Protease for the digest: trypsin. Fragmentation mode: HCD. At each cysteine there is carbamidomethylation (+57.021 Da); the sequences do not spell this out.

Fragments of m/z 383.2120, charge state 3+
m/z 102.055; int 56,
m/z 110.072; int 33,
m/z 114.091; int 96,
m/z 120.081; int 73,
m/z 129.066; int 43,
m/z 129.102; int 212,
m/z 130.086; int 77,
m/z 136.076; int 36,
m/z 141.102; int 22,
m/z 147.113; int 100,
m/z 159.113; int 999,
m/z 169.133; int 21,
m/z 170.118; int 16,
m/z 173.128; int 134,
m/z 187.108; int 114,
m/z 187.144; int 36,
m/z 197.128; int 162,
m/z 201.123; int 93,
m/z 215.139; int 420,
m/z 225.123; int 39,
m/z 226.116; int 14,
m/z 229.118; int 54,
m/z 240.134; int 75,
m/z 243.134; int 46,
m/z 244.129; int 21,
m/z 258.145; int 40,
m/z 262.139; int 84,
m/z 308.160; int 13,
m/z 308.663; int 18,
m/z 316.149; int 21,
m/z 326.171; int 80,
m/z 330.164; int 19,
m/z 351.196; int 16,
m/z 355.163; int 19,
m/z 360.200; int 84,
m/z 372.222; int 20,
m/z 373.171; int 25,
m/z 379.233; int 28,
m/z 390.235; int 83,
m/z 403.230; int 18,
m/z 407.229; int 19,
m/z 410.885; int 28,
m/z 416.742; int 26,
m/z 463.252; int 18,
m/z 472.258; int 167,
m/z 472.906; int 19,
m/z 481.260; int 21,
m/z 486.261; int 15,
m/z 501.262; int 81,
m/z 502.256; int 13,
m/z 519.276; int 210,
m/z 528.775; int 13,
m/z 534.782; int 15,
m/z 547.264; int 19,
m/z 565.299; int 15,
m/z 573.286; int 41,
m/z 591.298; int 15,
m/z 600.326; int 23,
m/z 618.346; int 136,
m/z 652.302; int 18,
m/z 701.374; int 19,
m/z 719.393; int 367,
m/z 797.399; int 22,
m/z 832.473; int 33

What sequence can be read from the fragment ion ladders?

The precursor's neutral mass is 1146.614 Da, given m/z 383.2120 and charge 3+.

The y ions, taken from the C-terminus, build up from water plus a proton (19.018):
y1 147.113: +128.095 = K
y2 262.139: +115.026 = D
y3 390.235: +128.096 = K
y4 519.276: +129.041 = E
y5 618.346: +99.070 = V
y6 719.393: +101.047 = T
y7 832.473: +113.080 = L/I
Spacing between the final y ion and MH+: 315.15 = a gap that this step does not resolve

From a start of one proton (1.007), the b ions read from the N-terminal end:
b2 187.108: +186.101 = possibly S + V (order not shown)
b3 316.149: +129.041 = E

Reading, N- to C-terminus: (186.101 Da)ELTVEKDK (unresolved stretches are given as masses). Leu and Ile weigh the same, so both are written L.

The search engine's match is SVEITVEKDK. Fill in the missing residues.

The gap of 186.101 is SV, calculated 186.100.
Its calculated mass is 1146.613 Da, and the precursor gives 1146.614.

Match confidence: firm
Ion assignments: {"y1": 147.11, "y2": 262.14, "y3": 390.24, "y4": 519.28, "y5": 618.35, "y6": 719.39, "y6++": 360.20, "y7": 832.47, "y7++": 416.74, "y8++": 481.26, "b2": 187.11, "b3": 316.15, "b9++": 501.26, "y1-H2O": 129.10, "y1-NH3": 130.09, "y2-H2O": 244.13, "y3-H2O": 372.22, "y4-NH3": 502.26, "y6-H2O++": 351.20, "y8-H2O++": 472.26, "a2": 159.11, "int(TV-CO)": 173.13, "int(IT-CO)": 187.14, "int(IT-H2O)": 197.13, "int(TV)": 201.12, "int(IT)": 215.14, "int(EI-H2O)": 225.12, "int(VE)": 229.12, "int(EK-H2O)": 240.13, "int(EI)": 243.13, "int(EK)": 258.15, "int(TVE)": 330.16, "int(EKD-H2O)": 355.16, "int(EKD)": 373.17, "imm E": 102.06}